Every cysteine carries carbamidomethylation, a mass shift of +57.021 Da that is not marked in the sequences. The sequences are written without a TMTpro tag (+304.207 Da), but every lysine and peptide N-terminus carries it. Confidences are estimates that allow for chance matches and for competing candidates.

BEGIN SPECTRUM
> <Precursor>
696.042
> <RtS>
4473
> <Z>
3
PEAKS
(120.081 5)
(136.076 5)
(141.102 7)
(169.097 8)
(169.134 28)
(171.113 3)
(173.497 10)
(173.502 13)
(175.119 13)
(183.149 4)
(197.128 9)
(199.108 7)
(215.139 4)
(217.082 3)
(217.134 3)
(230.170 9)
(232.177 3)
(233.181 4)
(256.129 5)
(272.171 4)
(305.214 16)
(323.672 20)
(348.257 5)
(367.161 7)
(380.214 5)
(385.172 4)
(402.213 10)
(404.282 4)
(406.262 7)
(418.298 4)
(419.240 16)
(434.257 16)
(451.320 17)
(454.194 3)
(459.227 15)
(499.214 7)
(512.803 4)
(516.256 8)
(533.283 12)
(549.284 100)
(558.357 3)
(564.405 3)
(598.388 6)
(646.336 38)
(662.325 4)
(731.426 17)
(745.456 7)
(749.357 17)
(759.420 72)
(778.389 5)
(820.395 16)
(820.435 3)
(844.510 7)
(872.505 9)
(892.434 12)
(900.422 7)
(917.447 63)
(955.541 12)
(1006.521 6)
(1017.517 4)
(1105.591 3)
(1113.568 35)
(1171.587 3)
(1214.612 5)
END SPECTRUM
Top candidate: EDPLLTPVPASENPFR, firm
Molecular formula: C88[13C]7H149N21[15N]2O29; Calculated monoisotopic mass: 2085.1067 Da; Matched intensity: 77%; Order not fixed by the main ion series: P7-V8, P14-F15
Peaks accounted for: 549.284: b2, 759.420: b4, 917.447: y8, 646.336: b3, 1113.568: y10, 169.134: int. PV-CO, 731.426: a4, 749.357: y6, 434.257: b1, 820.395: y7, 419.240: y3, 305.214: intact tag, 459.227: y8 2+, 175.119: y1, 955.541: b6-H2O, 533.283: y4, 402.213: y3-NH3, 197.128: int. PV, 872.505: b5, 516.256: y4-NH3, 169.097: int. PA, 900.422: y8-NH3, 199.108: int. TP, 141.102: int. PA-CO, 499.214: int. PASEN, 844.510: a5, 406.262: a1, 120.081: immonium F, 1214.612: y11, 256.129: int. PAS, 662.325: y5, 215.139: int. LT, 385.172: int. PASE, 171.113: int. TP-CO, 217.082: int. SE

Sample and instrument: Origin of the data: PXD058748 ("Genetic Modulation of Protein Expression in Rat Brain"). In terms of species, the sample is from Rattus norvegicus. Digestion protease: trypsin. Fragmentation by HCD; spectra measured on Orbitrap Fusion.